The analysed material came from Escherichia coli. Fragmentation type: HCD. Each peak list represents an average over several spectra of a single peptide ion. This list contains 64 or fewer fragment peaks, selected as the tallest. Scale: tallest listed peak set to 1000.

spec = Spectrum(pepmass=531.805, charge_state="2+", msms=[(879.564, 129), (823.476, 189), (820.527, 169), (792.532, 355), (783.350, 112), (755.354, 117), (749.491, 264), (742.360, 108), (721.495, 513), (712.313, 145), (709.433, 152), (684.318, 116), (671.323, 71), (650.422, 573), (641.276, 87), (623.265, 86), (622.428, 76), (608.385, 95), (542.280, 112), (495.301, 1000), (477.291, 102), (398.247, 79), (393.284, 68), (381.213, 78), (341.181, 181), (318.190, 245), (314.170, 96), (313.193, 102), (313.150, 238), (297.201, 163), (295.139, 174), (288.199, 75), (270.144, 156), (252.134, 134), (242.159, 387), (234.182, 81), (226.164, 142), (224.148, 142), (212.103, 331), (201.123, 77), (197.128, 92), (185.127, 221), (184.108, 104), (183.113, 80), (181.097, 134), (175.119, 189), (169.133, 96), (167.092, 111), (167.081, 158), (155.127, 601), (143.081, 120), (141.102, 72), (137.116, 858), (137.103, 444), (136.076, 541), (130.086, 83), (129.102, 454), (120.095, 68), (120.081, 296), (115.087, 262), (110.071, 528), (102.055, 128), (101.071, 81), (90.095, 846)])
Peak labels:
mz,ion
155.127,y1
226.164,y2
297.201,y3
398.247,y4
495.301,y5
608.385,y6
709.433,y7
823.476,y8
143.081,b2
137.116,y1-H2O
477.291,y5-H2O
115.087,a2
252.134,int. PTA-H2O
270.144,int. PTA
295.139,int. PNT-H2O
313.150,int. PNT
341.181,int. PTAA
Suggested sequence: AAPNTIPTAAK[Label:13C(6)15N(2)]
Match confidence: 99%
Other candidates: none found
Cleavages seen: 9 of 10; From protein: Branched-chain-amino-acid aminotransferase (ilvE, P0AB80); Species: Escherichia coli